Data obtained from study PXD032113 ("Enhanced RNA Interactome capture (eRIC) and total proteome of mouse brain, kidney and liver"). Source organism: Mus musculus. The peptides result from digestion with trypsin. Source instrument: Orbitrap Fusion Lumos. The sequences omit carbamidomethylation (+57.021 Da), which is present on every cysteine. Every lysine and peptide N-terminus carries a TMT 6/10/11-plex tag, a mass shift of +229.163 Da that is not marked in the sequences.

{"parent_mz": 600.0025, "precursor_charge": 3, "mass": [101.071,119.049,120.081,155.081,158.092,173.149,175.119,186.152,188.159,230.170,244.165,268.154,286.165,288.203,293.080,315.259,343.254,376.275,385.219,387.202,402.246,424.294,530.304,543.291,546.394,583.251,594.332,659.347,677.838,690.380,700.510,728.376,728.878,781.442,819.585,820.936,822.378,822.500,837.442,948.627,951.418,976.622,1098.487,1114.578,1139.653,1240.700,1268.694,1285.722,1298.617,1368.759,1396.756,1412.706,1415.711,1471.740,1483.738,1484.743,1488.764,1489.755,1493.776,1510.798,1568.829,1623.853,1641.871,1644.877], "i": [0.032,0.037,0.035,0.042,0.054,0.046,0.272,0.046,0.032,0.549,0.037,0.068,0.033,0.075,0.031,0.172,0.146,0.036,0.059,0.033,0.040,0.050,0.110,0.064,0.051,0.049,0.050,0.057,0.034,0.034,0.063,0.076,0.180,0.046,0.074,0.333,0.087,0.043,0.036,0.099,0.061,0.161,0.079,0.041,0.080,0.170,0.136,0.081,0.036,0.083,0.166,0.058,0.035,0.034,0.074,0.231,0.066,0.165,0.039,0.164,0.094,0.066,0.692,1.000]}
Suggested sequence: IKFEM(+31.99)EQNLR, 90%
PTMs: dioxidation on M5 | Chemical formula: C73[13C]8H134N18[15N]2O23S | Theoretical neutral mass: 1796.9860 Da | Explained intensity: 45% | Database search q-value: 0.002 | Protein: Keratin, type I cytoskeletal 9 (KRT9, P35527) | Precursor neutral mass: 1796.986 Da | Order not fixed by the main ion series: none
Annotated peaks: 175.119 -> y1 | 288.203 -> y2 | 402.246 -> y3 | 530.304 -> y4 | 659.347 -> y5 | 822.378 -> y6 | 951.418 -> y7 | 1098.487 -> y8 | 728.376 -> y9²⁺ | 343.254 -> b1 | 700.510 -> b2 | 424.294 -> b3²⁺ | 976.622 -> b4 | 1139.653 -> b5 | 1268.694 -> b6 | 1396.756 -> b7 | 1510.798 -> b8 | 158.092 -> y1-NH3 | 385.219 -> y3-NH3 | 1493.776 -> b8-NH3 | 315.259 -> a1 | 819.585 -> a3 | 948.627 -> a4 | 1240.700 -> a6 | 1368.759 -> a7 | 594.332 -> precursor-NH3³⁺ | 101.071 -> imm Q | 120.081 -> imm F | 230.170 -> tag ion